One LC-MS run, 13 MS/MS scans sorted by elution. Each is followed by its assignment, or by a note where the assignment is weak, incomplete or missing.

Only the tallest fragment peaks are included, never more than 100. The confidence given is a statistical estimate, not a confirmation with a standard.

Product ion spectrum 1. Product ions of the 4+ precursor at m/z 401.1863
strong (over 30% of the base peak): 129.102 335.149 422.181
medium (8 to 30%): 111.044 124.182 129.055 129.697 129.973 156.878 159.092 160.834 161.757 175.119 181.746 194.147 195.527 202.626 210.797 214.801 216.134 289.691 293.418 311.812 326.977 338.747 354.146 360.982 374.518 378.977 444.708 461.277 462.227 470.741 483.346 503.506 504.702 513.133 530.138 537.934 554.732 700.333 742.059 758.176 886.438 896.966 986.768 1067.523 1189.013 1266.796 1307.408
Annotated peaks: 175.12 = y1 +R, 335.15 = y2 +C[+57.0215], 422.18 = y3 +S, 216.13 = b2 +SK, 462.23 = b7^2, 159.09 = Imm-W
Interpretation: SKWQQHQQESC[+57.0215]R
Probability correct: 0.75
Also possible: none of these (0.25)
Precursor neutral mass: 1600.716 Da

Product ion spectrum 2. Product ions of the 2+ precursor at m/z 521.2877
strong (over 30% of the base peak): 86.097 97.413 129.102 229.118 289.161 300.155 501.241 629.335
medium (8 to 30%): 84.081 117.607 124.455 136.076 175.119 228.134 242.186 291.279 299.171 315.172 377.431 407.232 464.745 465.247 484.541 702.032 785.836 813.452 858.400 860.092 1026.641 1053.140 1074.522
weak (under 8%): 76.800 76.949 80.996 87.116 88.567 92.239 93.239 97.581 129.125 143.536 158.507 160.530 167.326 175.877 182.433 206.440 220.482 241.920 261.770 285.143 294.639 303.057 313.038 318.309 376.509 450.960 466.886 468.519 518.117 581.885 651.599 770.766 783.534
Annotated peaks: 175.12 = y1 +R, 289.16 = y2 +N, 501.24 = y4 +PD, 629.34 = y5 +K, 315.17 = y5^2, 813.45 = y7 +AL, 407.23 = y7^2, 464.75 = y8^2 +N[+0.9840], 229.12 = b2 +LN[+0.9840], 300.16 = b3 +A, 242.19 = int. LK, 84.08 = Imm-K-NH3, 86.10 = Imm-L/I
Interpretation: LN[+0.9840]ALKPDNR
Probability correct: 0.99
Also possible: none
Modified residues: deamidation on N2 | Monoisotopic mass: 1040.5615 Da | Precursor mass error: -0.6 ppm | Bond coverage: 7 of 8 | Precursor neutral mass: 1040.561 Da | Order not shown by the fragments: P6-D7

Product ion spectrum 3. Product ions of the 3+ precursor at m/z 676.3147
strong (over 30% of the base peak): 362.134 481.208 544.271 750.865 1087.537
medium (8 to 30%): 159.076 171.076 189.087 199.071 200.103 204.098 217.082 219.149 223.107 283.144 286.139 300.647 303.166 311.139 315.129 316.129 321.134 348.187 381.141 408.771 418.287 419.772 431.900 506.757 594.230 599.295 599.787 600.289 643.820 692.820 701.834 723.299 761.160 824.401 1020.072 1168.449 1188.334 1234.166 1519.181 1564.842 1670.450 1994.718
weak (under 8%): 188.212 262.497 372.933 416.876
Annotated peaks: 348.19 = y3 +GSK[+57.0215], 1087.54 = y9, 544.27 = y9^2, 643.82 = y11^2 +AQ, 750.87 = y13^2 +VD, 824.40 = y14^2 +F, 217.08 = b2 +ES, 599.30 = y10-H2O^2, 599.79 = y10-NH3^2, 692.82 = y12-NH3^2, 199.07 = b2-H2O, 362.13 = b3-H2O, 723.30 = b6-H2O, 189.09 = a2, 200.10 = int. AQ, 283.14 = int. YF-CO, 286.14 = int. VDA, 311.14 = int. YF, 315.13 = int. DAQ, 600.29 = y10-NH3^2 13C
Interpretation: ESYFVDAQPQQKEEGSK[+57.0215]
Probability correct: 0.20
Also possible: ESYFVDAQPQQK[+57.0215]EEGSK (0.05); none of these (0.75)
Precursor neutral mass: 2025.922 Da

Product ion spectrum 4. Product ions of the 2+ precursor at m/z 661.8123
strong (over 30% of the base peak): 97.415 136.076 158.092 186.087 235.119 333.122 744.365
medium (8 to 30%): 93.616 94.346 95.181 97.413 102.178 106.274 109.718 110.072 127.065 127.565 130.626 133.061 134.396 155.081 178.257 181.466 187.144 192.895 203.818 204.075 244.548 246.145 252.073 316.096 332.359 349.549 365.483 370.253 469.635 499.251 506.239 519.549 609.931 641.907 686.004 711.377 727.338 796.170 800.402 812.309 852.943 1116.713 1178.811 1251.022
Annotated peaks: 133.06 = y1 +N, 246.15 = y2 +L, 744.37 = y6, 186.09 = b2 +NA, 333.12 = b3 +M[+15.9949], 727.34 = y6-NH3, 316.10 = b3-NH3, 158.09 = a2, 110.07 = Imm-H, 136.08 = Imm-Y
Interpretation: NAM[+15.9949]FVPHYTLN
Probability correct: 0.99
Also possible: none
Modified residues: oxidation on M3 | Monoisotopic mass: 1321.6125 Da | Precursor mass error: -1.9 ppm | Bond coverage: 5 of 10 | Protein match: Glycinin G2 (GY2, P04405) | Precursor neutral mass: 1321.610 Da | Order not shown by the fragments: N1-A2, F4-V5, P6-T9

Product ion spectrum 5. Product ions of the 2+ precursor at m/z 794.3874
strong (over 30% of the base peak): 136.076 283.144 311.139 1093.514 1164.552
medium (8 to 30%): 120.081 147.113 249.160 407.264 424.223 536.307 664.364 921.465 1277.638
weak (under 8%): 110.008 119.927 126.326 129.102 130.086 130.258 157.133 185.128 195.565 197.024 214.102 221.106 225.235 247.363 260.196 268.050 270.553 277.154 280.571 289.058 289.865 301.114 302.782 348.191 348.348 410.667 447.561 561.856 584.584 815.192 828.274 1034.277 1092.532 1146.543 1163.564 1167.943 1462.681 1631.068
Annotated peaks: 147.11 = y1 +K, 260.20 = y2 +L, 407.26 = y3 +F, 536.31 = y4 +E, 664.36 = y5 +Q, 921.47 = y7 +QE, 1093.51 = y9 +GN[+0.9840], 1164.55 = y10 +A, 1277.64 = y11 +L, 311.14 = b2 +FY, 424.22 = b3 +L, 129.10 = y1-H2O, 130.09 = y1-NH3, 1146.54 = y10-H2O, 283.14 = a2, 157.13 = int. LA-CO, 185.13 = int. LA, 249.16 = int. YL-CO, 277.15 = int. YL, 301.11 = int. GN[+0.9840]Q, 348.19 = int. YLA, 120.08 = Imm-F, 136.08 = Imm-Y
Interpretation: FYLAGN[+0.9840]QEQEFLK
Probability correct: 0.98
Also possible: none
Modified residues: deamidation on N6 | Monoisotopic mass: 1586.7617 Da | Precursor mass error: -0.9 ppm | Bond coverage: 9 of 12 | Precursor neutral mass: 1586.760 Da | Order not shown by the fragments: F1-Y2, G5-N6, Q7-E8

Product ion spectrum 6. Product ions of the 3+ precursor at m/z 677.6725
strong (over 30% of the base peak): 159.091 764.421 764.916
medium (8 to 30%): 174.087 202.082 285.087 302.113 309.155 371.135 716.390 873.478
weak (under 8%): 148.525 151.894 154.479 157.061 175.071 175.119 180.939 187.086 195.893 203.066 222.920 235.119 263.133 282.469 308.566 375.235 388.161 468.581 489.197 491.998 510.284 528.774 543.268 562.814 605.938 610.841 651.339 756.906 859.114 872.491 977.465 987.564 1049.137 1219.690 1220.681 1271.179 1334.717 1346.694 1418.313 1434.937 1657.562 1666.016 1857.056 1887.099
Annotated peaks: 175.12 = y1 +R, 375.24 = y3 +SI, 873.48 = y8, 1220.68 = y11 +PHI, 610.84 = y11^2, 1334.72 = y12 +N, 716.39 = y13^2 +P, 764.92 = y14^2 +P, 202.08 = b2 +NS, 388.16 = b3 +W, 371.14 = b3-NH3, 174.09 = a2, 175.07 = int. N[+0.9840]S-CO, 203.07 = int. N[+0.9840]S, 235.12 = int. PH, 302.11 = int. WD, 309.16 = int. PPN, 543.27 = int. PPNPH, 159.09 = Imm-W
Interpretation: NSWDPPNPHIGINVN[+0.9840]SIR
Probability correct: 0.60
Also possible: NSWDPPNPHIGIN[+0.9840]VNSIR (0.35)
Protein match: Lectin (LE1, P05046) | Precursor neutral mass: 2029.996 Da

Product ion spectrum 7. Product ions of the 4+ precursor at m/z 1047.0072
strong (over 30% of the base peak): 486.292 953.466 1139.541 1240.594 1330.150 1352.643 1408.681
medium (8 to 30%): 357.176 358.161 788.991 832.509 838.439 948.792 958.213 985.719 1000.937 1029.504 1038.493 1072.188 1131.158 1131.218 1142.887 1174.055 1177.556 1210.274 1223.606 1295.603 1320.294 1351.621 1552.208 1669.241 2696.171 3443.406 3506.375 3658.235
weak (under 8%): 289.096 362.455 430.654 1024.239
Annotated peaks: 486.29 = y4, 838.44 = y7 +SQH, 953.47 = y8 +N[+0.9840], 1139.54 = y9 +W, 1240.59 = y10 +T, 1223.61 = y21^2, 1142.89 = y30^3, 357.18 = b3 +LNE, 1174.06 = b20^2, 1295.60 = b23^2 +EGG, 1408.68 = b25^2 +LI, 1351.62 = y11-NH3, 289.10 = int. C[+57.0215]Q
Interpretation: LNEC[+57.0215]QLNNLNALEPDHRVESEGGLIQTWN[+0.9840]SQHPELK with an M+1 precursor
Probability correct: 0.90
Also possible: none
Modified residues: carbamidomethylation on C4 and deamidation on N29 | Monoisotopic mass: 4183.0029 Da | Bond coverage: 11 of 35 | Protein match: Glycinin G4 (GY4, P02858) | Precursor neutral mass: 4184.000 Da (M+1 peak) | Order not shown by the fragments: L1-E3, C4-L6, N7-D15, H16-S20, E21-G23, S30-H32, P33-K36

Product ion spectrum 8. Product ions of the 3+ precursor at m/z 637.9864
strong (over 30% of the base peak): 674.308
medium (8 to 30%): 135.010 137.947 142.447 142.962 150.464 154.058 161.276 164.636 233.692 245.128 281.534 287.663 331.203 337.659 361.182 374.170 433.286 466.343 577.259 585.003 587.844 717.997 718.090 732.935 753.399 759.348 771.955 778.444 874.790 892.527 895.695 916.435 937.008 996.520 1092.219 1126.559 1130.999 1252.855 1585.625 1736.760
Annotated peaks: 361.18 = y2 +E[+57.0215]R, 577.26 = y4 +SE, 674.31 = y5 +P, 337.66 = y5^2, 916.44 = y7 +EL, 996.52 = b8, 374.17 = int. PFE
Interpretation: KESLFFPFELPSEE[+57.0215]R
Probability correct: 0.35
Also possible: none of these (0.65)
Precursor neutral mass: 1910.937 Da

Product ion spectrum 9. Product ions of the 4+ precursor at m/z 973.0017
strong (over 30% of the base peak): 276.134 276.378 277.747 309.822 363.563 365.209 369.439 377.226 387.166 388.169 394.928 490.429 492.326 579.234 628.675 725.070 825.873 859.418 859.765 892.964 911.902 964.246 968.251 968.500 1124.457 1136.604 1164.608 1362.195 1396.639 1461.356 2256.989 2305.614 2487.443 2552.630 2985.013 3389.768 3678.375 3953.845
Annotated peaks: 1136.60 = y10, 1362.20 = y23^2, 276.13 = b2 +QF, 1164.61 = b10, 387.17 = b3-NH3, 968.25 = precursor-NH3^4, 968.50 = precursor-NH3^4 13C
Interpretation: QFQLSAQYVVLYKN[+0.9840]GIYSPHWNLNANSVIYVTR with an M+2 precursor
Probability correct: 0.20
Also possible: QFQLSAQYVVLYKNGIYSPHWN[+0.9840]LNANSVIYVTR with an M+2 precursor (0.15); none of these (0.65)
Precursor neutral mass: 3887.978 Da (M+2 peak)

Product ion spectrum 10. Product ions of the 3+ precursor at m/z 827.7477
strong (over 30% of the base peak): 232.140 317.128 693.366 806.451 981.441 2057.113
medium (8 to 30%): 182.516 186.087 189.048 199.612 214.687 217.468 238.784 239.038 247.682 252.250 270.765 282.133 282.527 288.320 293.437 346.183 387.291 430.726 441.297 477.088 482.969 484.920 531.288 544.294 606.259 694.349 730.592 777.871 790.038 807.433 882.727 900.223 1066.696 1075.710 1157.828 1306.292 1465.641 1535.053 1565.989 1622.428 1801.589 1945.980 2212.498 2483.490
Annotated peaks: 232.14 = y2 +GR, 346.18 = y3 +N, 693.37 = y6 +YAL, 806.45 = y7 +I, 186.09 = b2 +NA, 317.13 = b3 +M
Interpretation: NAMFVPHYTLN[+0.9840]ANSIIYALNGR with an M+1 precursor
Probability correct: 0.25
Also possible: NAMFVPHYTLN[+0.9840]ANSIIYALN[+0.9840]GR (0.15); NAMFVPHYTLNAN[+0.9840]SIIYALNGR with an M+1 precursor (0.15); NAMFVPHYTLNAN[+0.9840]SIIYALN[+0.9840]GR (0.10); none of these (0.35)
Precursor neutral mass: 2480.221 Da (M+1 peak)

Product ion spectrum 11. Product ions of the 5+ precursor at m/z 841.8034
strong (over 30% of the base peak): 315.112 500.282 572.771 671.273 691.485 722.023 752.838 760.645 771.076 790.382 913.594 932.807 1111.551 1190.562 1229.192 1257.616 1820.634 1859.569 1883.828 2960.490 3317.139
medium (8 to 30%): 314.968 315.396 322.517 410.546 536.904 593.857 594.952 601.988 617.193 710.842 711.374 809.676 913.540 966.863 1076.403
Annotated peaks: 500.28 = y4, 1190.56 = y10, 752.84 = y13^2 +PGC[+57.0215], 790.38 = b7, 572.77 = b10^2 +PQE, 1257.62 = b11 +I, 710.84 = b12^2 +Y, 315.11 = int. PGC[+57.0215]
Interpretation: RPSYTNAPQEIYIQQGSGIFGMIFPGC[+57.0215]PSTFEEPQQK with an M+2 precursor
Probability correct: 0.55
Also possible: none of these (0.45)
Precursor neutral mass: 4203.981 Da (M+2 peak)

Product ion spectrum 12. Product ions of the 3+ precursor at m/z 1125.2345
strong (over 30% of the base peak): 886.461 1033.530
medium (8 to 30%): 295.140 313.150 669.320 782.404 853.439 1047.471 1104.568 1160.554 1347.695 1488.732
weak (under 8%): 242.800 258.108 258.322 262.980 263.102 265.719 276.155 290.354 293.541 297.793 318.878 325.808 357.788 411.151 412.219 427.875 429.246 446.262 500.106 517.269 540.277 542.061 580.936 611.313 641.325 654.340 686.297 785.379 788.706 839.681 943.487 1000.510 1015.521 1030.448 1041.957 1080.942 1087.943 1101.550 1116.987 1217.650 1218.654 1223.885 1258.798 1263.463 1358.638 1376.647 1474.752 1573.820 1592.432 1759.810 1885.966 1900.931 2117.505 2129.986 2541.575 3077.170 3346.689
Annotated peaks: 276.16 = y2 +EK, 446.26 = y4 +AV, 886.46 = y9, 1033.53 = y10 +F, 517.27 = y10^2, 1104.57 = y11 +A, 1217.65 = y12 +L, 1474.75 = y14 +QE, 1573.82 = y15 +V, 1885.97 = y18 +PSQ, 943.49 = y18^2, 263.10 = b2 +N[+0.9840]F, 1047.47 = b10, 1160.55 = b11 +I, 1488.73 = b14 +SQI, 1015.52 = y10-H2O, 1030.45 = b10-NH3, 258.11 = int. QE, 295.14 = int. PSQ-H2O, 313.15 = int. PSQ, 412.22 = int. PSQV, 429.25 = int. LAFP, 540.28 = int. PSQVQ, 669.32 = int. PSQVQE, 1218.65 = y12 13C
Interpretation: N[+0.9840]FLAGSQDNVISQIPSQVQELAFPGSAQAVEK
Probability correct: 0.80
Also possible: NFLAGSQDN[+0.9840]VISQIPSQVQELAFPGSAQAVEK (0.05); none of these (0.15)
Precursor neutral mass: 3372.682 Da

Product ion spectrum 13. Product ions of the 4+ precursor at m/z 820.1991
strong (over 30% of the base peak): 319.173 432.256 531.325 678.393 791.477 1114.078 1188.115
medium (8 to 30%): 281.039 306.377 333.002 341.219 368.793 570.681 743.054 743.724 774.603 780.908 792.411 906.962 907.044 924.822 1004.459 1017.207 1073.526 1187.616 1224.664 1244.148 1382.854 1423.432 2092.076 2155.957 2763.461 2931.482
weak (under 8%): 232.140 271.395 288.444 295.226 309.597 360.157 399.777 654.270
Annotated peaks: 232.14 = y2 +GR, 319.17 = y3 +S, 432.26 = y4 +L, 531.33 = y5 +V, 678.39 = y6 +F, 791.48 = y7 +L, 780.91 = y14^2, 341.22 = b3 +IVQ, 1114.08 = b20^2, 743.05 = b20^3, 1187.62 = b21^2 +F, 1244.15 = b22^2 +L, 1188.12 = b21^2 13C
Interpretation: IVQFQSKPN[+0.9840]TILLPHHADADFLLFVLSGR
Probability correct: 0.75
Also possible: IVQFQ[+0.9840]SKPNTILLPHHADADFLLFVLSGR (0.15); none of these (0.10)
Precursor neutral mass: 3276.767 Da

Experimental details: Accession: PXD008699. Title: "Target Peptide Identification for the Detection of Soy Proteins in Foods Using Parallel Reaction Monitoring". The sample was prepared from Glycine max. Sample details: material: seed (soy ingredient); extract: Tris-HCl urea DTT PVPP buffer, tryptic digest. The digest was prepared with trypsin. Mass spectrometer Q Exactive, fragmentation HCD.